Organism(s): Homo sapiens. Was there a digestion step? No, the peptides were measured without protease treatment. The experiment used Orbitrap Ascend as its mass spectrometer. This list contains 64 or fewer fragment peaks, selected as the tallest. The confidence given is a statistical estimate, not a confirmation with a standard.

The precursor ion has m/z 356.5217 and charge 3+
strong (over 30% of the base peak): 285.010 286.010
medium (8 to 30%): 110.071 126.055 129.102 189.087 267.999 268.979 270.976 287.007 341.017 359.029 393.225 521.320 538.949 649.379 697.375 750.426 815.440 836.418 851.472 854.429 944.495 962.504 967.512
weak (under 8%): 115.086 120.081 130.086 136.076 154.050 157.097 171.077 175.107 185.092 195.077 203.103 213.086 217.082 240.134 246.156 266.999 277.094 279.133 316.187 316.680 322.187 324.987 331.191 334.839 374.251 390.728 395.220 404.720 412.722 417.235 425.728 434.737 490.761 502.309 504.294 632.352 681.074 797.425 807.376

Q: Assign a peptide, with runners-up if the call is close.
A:
  SETTQKARF	99%

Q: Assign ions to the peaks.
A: 120.081 -> Imm-F, 189.087 -> a2, 217.082 -> b2, 316.680 -> y5-NH3 2+, 322.187 -> y2, 393.225 -> y3, 417.235 -> y7-H2O 2+, 490.761 -> y8 2+, 504.294 -> y4-NH3, 521.320 -> y4, 632.352 -> y5-NH3, 649.379 -> y5, 750.426 -> y6, 851.472 -> y7, 962.504 -> y8-H2O

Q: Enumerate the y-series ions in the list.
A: y2, y3, y4, y5, y6, y7 and y8.

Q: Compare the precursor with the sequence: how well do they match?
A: Since the calculated m/z is 356.5209, the error works out to +2.4 ppm.

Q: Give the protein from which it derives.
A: Peroxisomal biogenesis factor 19 (PEX19, P40855), residues 240 to 248.